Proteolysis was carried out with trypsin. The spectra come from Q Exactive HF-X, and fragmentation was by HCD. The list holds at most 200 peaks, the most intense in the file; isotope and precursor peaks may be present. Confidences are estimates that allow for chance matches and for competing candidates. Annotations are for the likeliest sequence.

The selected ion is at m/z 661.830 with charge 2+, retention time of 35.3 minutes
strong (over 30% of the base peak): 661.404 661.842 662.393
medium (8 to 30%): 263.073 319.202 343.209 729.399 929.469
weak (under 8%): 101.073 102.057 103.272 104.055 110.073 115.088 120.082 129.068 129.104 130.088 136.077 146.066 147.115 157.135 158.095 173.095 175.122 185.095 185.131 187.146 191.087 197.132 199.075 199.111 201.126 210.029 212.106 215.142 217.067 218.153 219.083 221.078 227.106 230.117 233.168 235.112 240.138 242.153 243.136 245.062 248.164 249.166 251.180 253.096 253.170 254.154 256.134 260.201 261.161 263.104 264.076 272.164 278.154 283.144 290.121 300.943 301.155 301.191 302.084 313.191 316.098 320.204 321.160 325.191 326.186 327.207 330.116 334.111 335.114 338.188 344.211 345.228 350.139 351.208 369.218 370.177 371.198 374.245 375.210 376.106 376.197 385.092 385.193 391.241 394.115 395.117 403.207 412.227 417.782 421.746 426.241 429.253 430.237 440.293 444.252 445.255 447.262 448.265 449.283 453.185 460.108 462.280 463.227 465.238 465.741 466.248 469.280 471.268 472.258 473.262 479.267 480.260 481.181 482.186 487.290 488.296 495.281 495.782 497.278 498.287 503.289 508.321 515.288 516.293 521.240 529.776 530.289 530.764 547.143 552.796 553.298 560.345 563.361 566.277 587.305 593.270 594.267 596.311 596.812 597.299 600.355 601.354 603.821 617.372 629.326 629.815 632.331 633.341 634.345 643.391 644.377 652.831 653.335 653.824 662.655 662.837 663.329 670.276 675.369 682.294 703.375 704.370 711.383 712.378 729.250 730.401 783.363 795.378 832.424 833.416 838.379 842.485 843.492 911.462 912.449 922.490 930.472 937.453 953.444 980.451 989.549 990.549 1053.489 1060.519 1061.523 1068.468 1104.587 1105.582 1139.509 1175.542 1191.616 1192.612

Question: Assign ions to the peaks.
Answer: 175.122 is y1 +R, 472.258 is y4 +EPA, 600.355 is y5 +K, 729.399 is y6 +E, 842.485 is y7 +I, 421.746 is y7++, 989.549 is y8 +F, 495.281 is y8++, 1104.587 is y9 +D, 552.796 is y9++, 1191.616 is y10 +S, 596.311 is y10++, 219.083 is b2 +MS, 334.111 is b3 +D, 481.181 is b4 +F, 594.267 is b5 +I, 980.451 is b8 +EKE, 158.095 is y1-NH3, 326.186 is y3-NH3, 711.383 is y6-H2O, 587.305 is y10-H2O++, 316.098 is b3-H2O, 191.087 is a2, 453.185 is a4, 652.831 is p-H2O++, 350.139 is int. SDF, 426.241 is int. KEPA, 463.227 is int. SDFI, 102.057 is imm E, 104.055 is imm M, 120.082 is imm F, 335.114 is b3 M+1, 473.262 is y4 M+1, 482.186 is b4 M+1, 495.782 is y8++ M+1, 553.298 is y9++ M+1, 596.812 is y10++ M+1, 601.354 is y5 M+1, 653.335 is p-H2O++ M+1, 730.401 is y6 M+1, 843.492 is y7 M+1, 990.549 is y8 M+1, 1105.582 is y9 M+1, 1192.612 is y10 M+1

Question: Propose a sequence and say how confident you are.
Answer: MSDFIEKEPAR (prob. 0.99)
Likely co-fragmented peptide: M(+15.99)DMPEAEENLK, 2+, precursor 661.79. Ions: 147.115 is y1, 260.201 is y2, 263.073 is b2, 374.245 is y3, 394.115 is b3, 503.289 is y4, 632.331 is y5, 703.375 is y6, 929.469 is y8, 1060.519 is y9, 1175.542 is y10